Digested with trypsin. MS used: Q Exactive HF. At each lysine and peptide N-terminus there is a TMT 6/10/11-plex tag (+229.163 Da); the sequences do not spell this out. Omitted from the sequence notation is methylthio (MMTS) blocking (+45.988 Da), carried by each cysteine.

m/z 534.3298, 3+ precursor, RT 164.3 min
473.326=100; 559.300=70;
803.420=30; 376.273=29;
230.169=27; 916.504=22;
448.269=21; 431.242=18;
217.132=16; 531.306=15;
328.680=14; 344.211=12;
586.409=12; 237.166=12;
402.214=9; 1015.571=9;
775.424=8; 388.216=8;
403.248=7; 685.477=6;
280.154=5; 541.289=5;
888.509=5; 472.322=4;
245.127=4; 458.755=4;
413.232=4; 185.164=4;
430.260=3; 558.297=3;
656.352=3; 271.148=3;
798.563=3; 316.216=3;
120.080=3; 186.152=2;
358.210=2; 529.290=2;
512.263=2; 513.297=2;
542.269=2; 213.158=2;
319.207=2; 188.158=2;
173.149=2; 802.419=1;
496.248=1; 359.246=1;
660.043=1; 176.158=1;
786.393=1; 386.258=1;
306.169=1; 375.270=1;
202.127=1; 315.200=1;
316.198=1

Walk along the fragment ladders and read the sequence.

At charge 3+, a precursor m/z of 534.3298 gives a neutral mass of 1599.968 Da.

For the y series, read from the C-terminus and start from water plus a proton (19.018):
y1 376.273: +357.255 = K(+229.16)
y2 473.326: +97.053 = P
y3 586.409: +113.083 = L/I
y4 685.477: +99.068 = V
y5 798.563: +113.086 = L/I
Final y -> MH+: 802.41 = a gap (residues unknown)

Take a proton (1.007) as the start and read the b series from the N-terminus:
b1 344.211: +343.204 = N with the terminal +229.16
b2 431.242: +87.031 = S
b3 559.300: +128.058 = Q
b4 656.352: +97.052 = P
b5 803.420: +147.068 = F
b6 916.504: +113.084 = L/I
b7 1015.571: +99.067 = V
Remaining mass between the last b ion and MH+ - H2O: 567.39 = a gap (residues unknown)

We match the spectrum to NSQPFLVLPK, calculated mass 1599.975 Da. Caveat: nothing in these steps tells L from I.

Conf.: 0.99
Peaks accounted for: 473.326 -> y(2)+, 559.300 -> b(3)+, 803.420 -> b(5)+, 376.273 -> y(1)+, 230.169 -> intact tag, 916.504 -> b(6)+, 431.242 -> b(2)+, 217.132 -> PF-CO internal, 531.306 -> a(3)+, 344.211 -> b(1)+, 586.409 -> y(3)+, 237.166 -> y(2)++, 1015.571 -> b(7)+, 775.424 -> a(5)+, 403.248 -> a(2)+, 685.477 -> y(4)+, 541.289 -> b(3)-H2O+, 888.509 -> a(6)+, 245.127 -> PF internal, 413.232 -> b(2)-H2O+, 185.164 -> LV-CO internal, 656.352 -> b(4)+, 798.563 -> y(5)+, 316.216 -> a(1)+, 120.080 -> Imm-F, 358.210 -> PFL internal, 542.269 -> b(3)-NH3+, 213.158 -> LV internal, 359.246 -> y(1)-NH3+, 786.393 -> b(5)-NH3+